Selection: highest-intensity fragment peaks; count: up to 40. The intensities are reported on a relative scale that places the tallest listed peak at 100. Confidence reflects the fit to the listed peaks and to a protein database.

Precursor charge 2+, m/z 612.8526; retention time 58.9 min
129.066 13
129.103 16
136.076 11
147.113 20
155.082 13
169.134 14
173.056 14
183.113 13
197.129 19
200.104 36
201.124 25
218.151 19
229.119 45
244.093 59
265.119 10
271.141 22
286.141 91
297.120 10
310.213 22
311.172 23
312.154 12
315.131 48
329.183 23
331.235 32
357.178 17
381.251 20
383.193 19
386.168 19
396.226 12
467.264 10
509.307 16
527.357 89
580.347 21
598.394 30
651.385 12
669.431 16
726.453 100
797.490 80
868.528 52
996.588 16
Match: LDGAAAGAAPVLAK
Probability: 99%
PTMs: none
Calculated monoisotopic mass: 1223.6874 Da
Precursor error: +2.7 ppm
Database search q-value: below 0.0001
Labelled peaks: 129.066: int. GA; 129.103: y(1)-H2O; 147.113: y(1); 169.134: int. PV-CO; 173.056: int. DG; 197.129: int. PV; 200.104: int. GAA; 201.124: a(2); 218.151: y(2); 229.119: b(2); 244.093: int. DGA; 271.141: int. GAAA; 286.141: b(3); 310.213: int. PVL; 315.131: int. DGAA; 329.183: a(4); 331.235: y(3); 357.178: b(4); 381.251: int. APVL; 527.357: y(5); 598.394: y(6); 669.431: y(7); 726.453: y(8); 797.490: y(9); 868.528: y(10); 996.588: y(12)

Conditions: Sample species: Bombyx mori. The enzyme used for digestion was trypsin. Spectra from Orbitrap Exploris 480, fragmentation method HCD.